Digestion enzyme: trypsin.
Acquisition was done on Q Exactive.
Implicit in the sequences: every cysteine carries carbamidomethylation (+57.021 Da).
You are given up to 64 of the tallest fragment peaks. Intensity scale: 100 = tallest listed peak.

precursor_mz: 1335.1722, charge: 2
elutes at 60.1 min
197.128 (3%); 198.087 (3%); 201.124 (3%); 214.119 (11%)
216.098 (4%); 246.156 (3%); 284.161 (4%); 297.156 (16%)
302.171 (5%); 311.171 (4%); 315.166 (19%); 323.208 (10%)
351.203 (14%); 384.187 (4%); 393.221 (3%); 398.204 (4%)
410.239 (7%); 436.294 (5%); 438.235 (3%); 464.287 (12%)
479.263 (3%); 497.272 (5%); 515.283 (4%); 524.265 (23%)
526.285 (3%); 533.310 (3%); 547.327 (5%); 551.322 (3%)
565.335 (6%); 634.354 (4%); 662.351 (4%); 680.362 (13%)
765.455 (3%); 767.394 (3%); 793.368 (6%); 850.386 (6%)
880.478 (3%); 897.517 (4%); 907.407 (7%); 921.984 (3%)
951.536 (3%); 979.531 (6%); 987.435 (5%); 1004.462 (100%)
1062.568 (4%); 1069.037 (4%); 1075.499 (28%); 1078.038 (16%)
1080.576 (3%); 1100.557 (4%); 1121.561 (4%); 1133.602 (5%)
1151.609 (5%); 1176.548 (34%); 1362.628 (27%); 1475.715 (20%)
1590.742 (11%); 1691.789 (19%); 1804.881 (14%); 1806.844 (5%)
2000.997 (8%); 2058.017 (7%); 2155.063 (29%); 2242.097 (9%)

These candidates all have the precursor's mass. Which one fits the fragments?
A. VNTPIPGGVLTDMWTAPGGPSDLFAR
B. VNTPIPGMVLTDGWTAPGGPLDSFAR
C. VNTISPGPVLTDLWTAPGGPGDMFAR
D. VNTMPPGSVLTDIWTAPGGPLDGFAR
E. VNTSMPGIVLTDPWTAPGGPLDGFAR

C, which is VNTISPGPVLTDLWTAPGGPGDMFAR.

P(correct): 0.99
Marked peaks:
y2 246.156
y3 393.221
y4 524.265
y7 793.368
y8 850.386
y9 907.407
y10 1004.462
y11 1075.499
y12 1176.548
y13 1362.628
y14 1475.715
y15 1590.742
y16 1691.789
y17 1804.881
y19 2000.997
y20 2058.017
y21 2155.063
y21^2+ 1078.038
y22 2242.097
y22^2+ 1121.561
b2 214.119
b3 315.166
b5 515.283
y10-17 987.435
y21-18^2+ 1069.037
b3-18 297.156
b4-18 410.239
b5-18 497.272
internal PV 197.128
internal NT-18 198.087
internal IS 201.124
internal NT 216.098
internal TIS-18 284.161
internal TIS 302.171
internal PGPV 351.203
internal PGPVL 464.287
internal PVLTD 526.285
internal PGPVLT 565.335